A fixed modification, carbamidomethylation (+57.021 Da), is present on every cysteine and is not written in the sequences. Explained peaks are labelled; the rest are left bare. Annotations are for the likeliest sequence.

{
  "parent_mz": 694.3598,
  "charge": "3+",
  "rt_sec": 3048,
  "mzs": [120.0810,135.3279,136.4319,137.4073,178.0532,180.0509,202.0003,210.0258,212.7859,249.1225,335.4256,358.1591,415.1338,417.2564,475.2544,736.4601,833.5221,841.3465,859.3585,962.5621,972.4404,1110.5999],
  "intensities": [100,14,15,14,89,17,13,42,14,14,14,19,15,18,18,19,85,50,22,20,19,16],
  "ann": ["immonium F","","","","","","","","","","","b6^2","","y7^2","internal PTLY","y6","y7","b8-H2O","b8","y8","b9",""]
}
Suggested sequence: VHTTM[+15.9949]EGSLFEPTLYIVK [0.90]
Modified residues: oxidation on M5 | Formula: C95H149N21O29S | Calculated mass: 2080.0551 Da | Bonds covered: 6 of 17 | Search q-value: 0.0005

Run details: The proteins underwent trypsin digestion. These are HCD spectra acquired on Q Exactive.